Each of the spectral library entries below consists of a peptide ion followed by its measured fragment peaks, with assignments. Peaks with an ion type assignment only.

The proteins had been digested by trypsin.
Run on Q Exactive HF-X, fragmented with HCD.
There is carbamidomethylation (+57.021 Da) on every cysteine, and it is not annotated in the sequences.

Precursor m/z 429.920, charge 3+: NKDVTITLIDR
158.094 [4] [y1-NH3] 173.131 [6] [internal-VT-CO] 175.121 [54] [y1] 187.147 [51] [internal-TI-CO] 197.131 [6] [internal-TI-H2O] 201.126 [4] [internal-VT] 215.142 [26] [internal-TI] 226.122 [6] [b2-NH3]
243.149 [9] [b2] 258.665 [4] [y4^2] 270.646 [5] [b5-H2O^2] 273.123 [11] [y2-NH3] 290.150 [21] [y2] 316.154 [12] [internal-DVT] 358.178 [10] [b3] 386.208 [5] [y3-NH3]
403.235 [100] [y3] 444.251 [4] [internal-KDVT] 457.245 [11] [b4] 516.321 [65] [y4] 540.284 [25] [b5-H2O] 558.296 [38] [b5] 617.370 [90] [y5] 653.368 [6] [b6-H2O]
671.381 [14] [b6] 730.452 [10] [y6] 754.418 [7] [b7-H2O] 772.433 [4] [b7]
Match probability: 99%

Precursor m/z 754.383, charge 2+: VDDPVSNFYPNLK
120.083 [100] [imm(F)] 129.104 [42] [y1-H2O] 136.077 [16] [imm(Y)] 147.115 [29] [y1] 215.106 [14] [b2] 330.133 [22] [b3] 427.188 [14] [b4] 471.299 [76] [y4]
589.823 [20] [y10^2] 590.320 [23] [y10^2 isotope] 634.367 [20] [y5] 895.478 [14] [y7] 982.512 [49] [y8] 1081.570 [13] [y9] 1178.634 [16] [y10]
Match probability: 99%

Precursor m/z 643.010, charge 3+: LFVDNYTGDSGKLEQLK
101.073 [9] [imm(Q)] 120.083 [98] [imm(F)] 129.104 [12] [y1-H2O] 136.078 [25] [imm(Y)] 147.115 [15] [y1] 233.168 [100] [a2] 260.201 [8] [y2] 261.163 [63] [b2]
329.149 [10] [internal-VDN] 451.777 [11] [y8^2] 537.799 [9] [y10^2] 588.324 [17] [y11^2] 669.856 [12] [y12^2] 726.885 [20] [y13^2] 833.928 [41] [y15^2] 902.539 [12] [y8]
907.466 [8] [y16^2] 907.968 [11] [y16^2 isotope] 1074.590 [15] [y10] 1175.652 [21] [y11]
Match probability: 99%

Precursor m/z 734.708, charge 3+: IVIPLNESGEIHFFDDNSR
110.073 [7] [imm(H)] 120.083 [100] [imm(F)] 175.121 [18] [y1] 185.167 [47] [a2] 213.163 [77] [b2] 376.199 [9] [y3] 626.296 [24] [y16^3] 753.322 [12] [y6]
833.869 [17] [y14^2] 890.413 [10] [y15^2] 900.392 [18] [y7] 938.940 [43] [y16^2] 995.487 [8] [y17^2]
Match probability: 98%